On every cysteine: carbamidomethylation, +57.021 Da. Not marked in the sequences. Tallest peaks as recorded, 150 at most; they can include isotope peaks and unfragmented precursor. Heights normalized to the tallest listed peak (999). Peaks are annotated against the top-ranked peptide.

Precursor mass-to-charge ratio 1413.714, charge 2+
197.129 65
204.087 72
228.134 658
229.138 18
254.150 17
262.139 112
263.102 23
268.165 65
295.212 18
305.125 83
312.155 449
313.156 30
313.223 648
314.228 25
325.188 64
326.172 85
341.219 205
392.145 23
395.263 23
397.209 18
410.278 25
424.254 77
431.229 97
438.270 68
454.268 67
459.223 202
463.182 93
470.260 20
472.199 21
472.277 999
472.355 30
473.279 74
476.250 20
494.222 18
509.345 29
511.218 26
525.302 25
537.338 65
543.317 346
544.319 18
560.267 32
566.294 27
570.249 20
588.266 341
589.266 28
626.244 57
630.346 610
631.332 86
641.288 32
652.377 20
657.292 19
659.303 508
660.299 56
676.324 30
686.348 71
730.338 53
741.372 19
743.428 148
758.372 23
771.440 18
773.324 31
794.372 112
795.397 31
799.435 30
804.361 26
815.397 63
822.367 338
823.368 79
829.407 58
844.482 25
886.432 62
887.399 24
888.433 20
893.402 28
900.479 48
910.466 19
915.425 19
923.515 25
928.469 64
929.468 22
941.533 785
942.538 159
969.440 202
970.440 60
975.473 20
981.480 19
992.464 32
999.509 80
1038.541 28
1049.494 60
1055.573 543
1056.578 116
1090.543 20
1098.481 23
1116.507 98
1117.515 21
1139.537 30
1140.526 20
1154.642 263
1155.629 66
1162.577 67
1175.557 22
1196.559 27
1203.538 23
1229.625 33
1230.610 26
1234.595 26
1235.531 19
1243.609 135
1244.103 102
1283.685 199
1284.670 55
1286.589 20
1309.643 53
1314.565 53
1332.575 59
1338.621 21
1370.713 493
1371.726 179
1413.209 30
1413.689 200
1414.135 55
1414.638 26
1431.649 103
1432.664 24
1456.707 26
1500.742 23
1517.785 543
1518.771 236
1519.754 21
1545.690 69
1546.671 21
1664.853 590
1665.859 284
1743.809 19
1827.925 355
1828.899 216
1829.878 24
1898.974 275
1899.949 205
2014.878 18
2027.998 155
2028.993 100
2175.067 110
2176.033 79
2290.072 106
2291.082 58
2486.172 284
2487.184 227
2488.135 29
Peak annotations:
262.139  y2 +DK
472.277  y4 +PL
543.317  y5 +A
630.346  y6 +S
743.428  y7 +L
844.482  y8 +T
941.533  y9 +P
1055.573  y10 +N
1154.642  y11 +V
1283.685  y12 +E
1370.713  y13 +S
1517.785  y14 +F
1664.853  y15 +F
1827.925  y16 +Y
1898.974  y17 +A
2027.998  y18 +E
2175.067  y19 +F
2290.072  y20 +D
1243.609  y22(2+) +PV
228.134  b3 +AVG
341.219  b4 +I
438.270  b5 +P
537.338  b6 +V
652.377  b7 +D
799.435  b8 +F
928.469  b9 +E
999.509  b10 +A
1162.577  b11 +Y
1309.643  b12 +F
1456.707  b13 +F
454.268  y4-18
525.302  y5-18
923.515  y9-18
1038.541  y10-17
1500.742  y14-17
1234.595  y22-18(2+)
910.466  b9-18
313.223  a4
410.278  a5
509.345  a6
771.440  a8
900.479  a9
197.129  PV internal
263.102  DF internal
268.165  GIP internal
312.155  PVD internal
326.172  PLD internal
392.145  DFE internal
397.209  APLD internal
459.223  PVDF internal
463.182  DFEA internal
470.260  PTLSA internal
511.218  FEAY internal
588.266  PVDFE internal
659.303  PVDFEA internal
229.138  b3+i
313.156  PVD internal+i
314.228  a4+i
473.279  y4+i
544.319  y5+i
589.266  PVDFE internal+i
929.468  b9+i
942.538  y9+i
1056.578  y10+i
1244.103  y22(2+)+i
1371.726  y13+i
1665.859  y15+i
2028.993  y18+i
2291.082  y20+i
Top hit: AVGIPVDFEAYFFSEVNPTLSAPLDK
P(correct): 99%
Modifications: none
Formula: C133H196N28O40
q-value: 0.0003
From protein: Isopropylmalate dehydrogenase-like domain-containing protein (PSYICH_LOCUS6603, A0A9P0CSI2)
Taxon: Psylliodes chrysocephalus
Observed mass: 2825.413 Da
Order taken from the database: A1-G3, P23-L24, D25-K26

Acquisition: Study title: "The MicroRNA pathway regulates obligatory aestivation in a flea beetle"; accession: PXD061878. The biological source of the sample is Psylliodes chrysocephalus. Sample details: material: whole body, adult females (pool of 4). Digested with trypsin. Spectra from Q Exactive, fragmentation method HCD.